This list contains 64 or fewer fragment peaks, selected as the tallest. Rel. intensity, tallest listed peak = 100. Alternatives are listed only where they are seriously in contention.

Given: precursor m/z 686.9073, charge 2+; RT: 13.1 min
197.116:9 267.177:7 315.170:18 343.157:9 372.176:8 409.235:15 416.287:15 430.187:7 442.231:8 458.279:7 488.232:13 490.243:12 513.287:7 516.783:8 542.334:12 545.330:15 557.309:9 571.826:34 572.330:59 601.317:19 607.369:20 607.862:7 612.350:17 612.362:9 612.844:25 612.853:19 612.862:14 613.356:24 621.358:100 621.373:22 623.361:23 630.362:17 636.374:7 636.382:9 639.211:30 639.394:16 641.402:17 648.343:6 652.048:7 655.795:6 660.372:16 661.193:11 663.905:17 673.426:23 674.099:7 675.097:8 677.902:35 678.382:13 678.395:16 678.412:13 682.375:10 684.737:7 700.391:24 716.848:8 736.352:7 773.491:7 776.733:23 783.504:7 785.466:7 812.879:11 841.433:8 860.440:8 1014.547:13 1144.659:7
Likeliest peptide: KTEEIVKEGKVL
Reliability: 0.99
Modified residues: none
Theoretical neutral mass: 1371.7973 Da
Backbone bonds with an ion: 9 of 11
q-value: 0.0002
Protein's organism: Mus musculus
Precursor neutral mass: 1371.800 Da
Order taken from the database: K1-T2
Marked peaks: 416.287: y4+, 545.330: y5+, 673.426: y6+, 572.330: y10++, 488.232: b4+, 601.317: b5+, 700.391: b6+, 1014.547: b9+, 571.826: b10++, 621.358: b11++, 682.375: b6-H2O+, 612.350: b11-H2O++, 612.844: b11-NH3++, 677.902: precursor-H2O++, 678.395: precursor-NH3++, 372.176: internal-EEI, 612.853: b11-H2O++ isotope, 613.356: b11-H2O++ 2nd isotope

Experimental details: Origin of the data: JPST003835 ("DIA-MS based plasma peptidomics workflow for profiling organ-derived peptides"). Origin (species): Mus musculus. The peptides were not produced by a protease digestion step. Mass spectrometer: timsTOF HT.